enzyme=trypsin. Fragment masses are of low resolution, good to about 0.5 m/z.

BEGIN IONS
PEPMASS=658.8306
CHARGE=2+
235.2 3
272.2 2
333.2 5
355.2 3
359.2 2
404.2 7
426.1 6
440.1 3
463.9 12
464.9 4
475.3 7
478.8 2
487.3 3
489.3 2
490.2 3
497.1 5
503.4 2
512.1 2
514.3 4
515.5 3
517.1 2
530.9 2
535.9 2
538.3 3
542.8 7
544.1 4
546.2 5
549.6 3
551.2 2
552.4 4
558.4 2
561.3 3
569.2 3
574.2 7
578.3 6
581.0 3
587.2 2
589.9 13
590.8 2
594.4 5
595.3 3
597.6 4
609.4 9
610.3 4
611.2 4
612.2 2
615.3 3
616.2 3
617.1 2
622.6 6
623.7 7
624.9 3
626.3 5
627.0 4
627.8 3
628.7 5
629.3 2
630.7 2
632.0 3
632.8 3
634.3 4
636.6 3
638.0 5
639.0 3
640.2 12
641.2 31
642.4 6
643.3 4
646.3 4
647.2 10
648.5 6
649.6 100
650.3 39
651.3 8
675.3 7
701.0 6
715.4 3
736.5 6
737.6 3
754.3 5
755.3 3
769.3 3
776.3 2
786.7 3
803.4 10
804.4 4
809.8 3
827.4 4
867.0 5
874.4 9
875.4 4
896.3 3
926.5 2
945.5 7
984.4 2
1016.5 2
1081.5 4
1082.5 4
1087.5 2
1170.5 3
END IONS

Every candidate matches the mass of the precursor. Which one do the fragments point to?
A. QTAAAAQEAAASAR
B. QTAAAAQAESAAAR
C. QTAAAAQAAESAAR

QTAAAAQEAAASAR, choice A.

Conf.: secure, 99%
Peak identities: y3 (333.2), y4 (404.2), y5 (475.3), y6 (546.2), y7 (675.3), y8 (803.4), y9 (874.4), y10 (945.5), y11 (1016.5), y12 (1087.5), b6 (514.3), b11 (984.4), b4-NH3 (355.2), b5-NH3 (426.1), b8-NH3 (754.3), b10-NH3 (896.3), prec-H2O^2 (649.6), b8-NH3 isotope (755.3), y8 isotope (804.4), y9 isotope (875.4)